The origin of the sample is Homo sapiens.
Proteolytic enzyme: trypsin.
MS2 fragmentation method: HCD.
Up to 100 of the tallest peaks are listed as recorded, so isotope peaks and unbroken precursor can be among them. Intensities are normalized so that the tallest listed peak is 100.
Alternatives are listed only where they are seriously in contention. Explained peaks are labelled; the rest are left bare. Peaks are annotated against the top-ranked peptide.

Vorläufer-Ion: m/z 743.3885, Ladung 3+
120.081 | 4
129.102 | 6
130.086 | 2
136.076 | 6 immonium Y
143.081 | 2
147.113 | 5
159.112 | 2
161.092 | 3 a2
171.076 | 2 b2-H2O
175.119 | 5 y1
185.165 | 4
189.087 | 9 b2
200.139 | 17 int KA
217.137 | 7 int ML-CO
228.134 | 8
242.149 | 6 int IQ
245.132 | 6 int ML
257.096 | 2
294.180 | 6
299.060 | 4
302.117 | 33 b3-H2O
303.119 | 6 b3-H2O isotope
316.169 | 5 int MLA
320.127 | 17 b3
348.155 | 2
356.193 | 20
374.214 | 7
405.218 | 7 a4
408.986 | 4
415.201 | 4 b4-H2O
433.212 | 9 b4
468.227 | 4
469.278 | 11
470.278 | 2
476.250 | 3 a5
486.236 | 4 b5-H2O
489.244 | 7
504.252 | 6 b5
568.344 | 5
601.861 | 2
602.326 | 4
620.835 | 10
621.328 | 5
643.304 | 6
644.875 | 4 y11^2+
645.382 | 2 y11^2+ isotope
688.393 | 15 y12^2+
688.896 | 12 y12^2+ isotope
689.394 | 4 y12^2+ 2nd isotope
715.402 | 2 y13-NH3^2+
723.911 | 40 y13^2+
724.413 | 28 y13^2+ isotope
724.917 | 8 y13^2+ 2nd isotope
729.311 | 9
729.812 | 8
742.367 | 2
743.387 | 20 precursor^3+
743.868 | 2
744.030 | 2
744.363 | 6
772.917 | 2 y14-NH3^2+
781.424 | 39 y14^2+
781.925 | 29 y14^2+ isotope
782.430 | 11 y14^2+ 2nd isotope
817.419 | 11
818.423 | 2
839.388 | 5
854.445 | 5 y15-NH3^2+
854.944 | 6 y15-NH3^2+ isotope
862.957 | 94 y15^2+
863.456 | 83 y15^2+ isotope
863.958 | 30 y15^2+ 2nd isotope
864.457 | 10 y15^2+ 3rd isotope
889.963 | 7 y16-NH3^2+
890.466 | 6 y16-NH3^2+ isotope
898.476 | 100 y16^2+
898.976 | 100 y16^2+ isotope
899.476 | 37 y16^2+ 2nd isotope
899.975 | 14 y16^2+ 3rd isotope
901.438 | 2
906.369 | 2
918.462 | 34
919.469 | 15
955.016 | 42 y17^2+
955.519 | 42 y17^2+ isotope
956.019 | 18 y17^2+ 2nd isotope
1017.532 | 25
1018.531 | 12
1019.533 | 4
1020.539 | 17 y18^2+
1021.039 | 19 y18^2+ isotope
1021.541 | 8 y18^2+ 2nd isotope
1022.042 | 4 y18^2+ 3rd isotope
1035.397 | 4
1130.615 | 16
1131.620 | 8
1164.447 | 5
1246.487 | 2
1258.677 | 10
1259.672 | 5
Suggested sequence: STMLAYDASSIQYRKAGLPR (confidence 0.99)
Calculated mass: 2227.1419 Da; Bonds covered: 9 of 19; Taxon: Homo sapiens